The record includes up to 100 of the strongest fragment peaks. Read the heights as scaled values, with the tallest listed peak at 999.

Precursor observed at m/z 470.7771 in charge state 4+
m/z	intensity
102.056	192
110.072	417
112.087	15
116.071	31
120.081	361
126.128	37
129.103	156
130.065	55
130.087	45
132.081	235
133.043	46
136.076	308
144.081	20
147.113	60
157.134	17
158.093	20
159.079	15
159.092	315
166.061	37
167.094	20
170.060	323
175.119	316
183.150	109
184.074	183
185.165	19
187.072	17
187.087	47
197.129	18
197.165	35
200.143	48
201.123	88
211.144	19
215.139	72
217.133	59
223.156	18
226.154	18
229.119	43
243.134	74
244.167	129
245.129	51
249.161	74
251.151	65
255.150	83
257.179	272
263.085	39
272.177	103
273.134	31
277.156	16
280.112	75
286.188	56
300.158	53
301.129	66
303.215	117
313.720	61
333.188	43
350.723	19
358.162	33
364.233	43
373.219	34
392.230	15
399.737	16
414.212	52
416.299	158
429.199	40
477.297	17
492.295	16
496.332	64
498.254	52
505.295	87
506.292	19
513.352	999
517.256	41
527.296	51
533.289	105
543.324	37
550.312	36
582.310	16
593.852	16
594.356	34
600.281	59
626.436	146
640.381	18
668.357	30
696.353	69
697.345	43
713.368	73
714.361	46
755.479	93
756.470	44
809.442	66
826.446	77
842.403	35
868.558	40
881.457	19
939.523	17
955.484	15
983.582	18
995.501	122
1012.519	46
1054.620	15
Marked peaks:
ion	m/z
y4	513.352
H immonium	110.072
y1	175.119
W immonium	159.092
Y immonium	136.076
y4^2	257.179
E immonium	102.056
y3	416.299
y5	626.436
y2	303.215
int IP-28	183.150
a2	272.177
y6	755.479
int DL-28	201.123
b6	826.446
int LE	243.134
int YI-28	249.161
b5	713.368
int LE-28	215.139
int HY	301.129
int LH	251.151
y4-17	496.332
y5^2	313.720
y2-17	286.188
int LHY	414.212
int ILHY	527.296
y3-17^2	200.143
b8	1012.519
int ILH	364.233
int DL	229.119
y7	868.558
int ADLE	429.199
b4	550.312
int DLE	358.162
int HY-28	273.134
y1-17	158.093
int IP	211.144
int LH-28	223.156
y8	983.582
int AD	187.072
y8^2	492.295
int YI	277.156
y9	1054.620
R-17 immonium	112.087
Candidates:
1) WILHYIADLEIPIKR (99%)
Precursor mass error: +3.9 ppm | Share of listed intensity explained: 59% | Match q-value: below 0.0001 | Species: Neurospora crassa | Neutral mass: 1879.079 Da | Order taken from the database: W1-H4

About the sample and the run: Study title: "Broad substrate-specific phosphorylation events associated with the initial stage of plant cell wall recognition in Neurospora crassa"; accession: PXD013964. Organism(s): Neurospora crassa. Recorded for this sample: strain: FGSC 2489; genotype: wild type; medium: Vogel's salts, pre-grown on 2% sucrose; treatment: D-xylose; dose: 2 mM; time: 2 minute. Enzyme used for proteolysis: trypsin. The measurements were made on Q Exactive.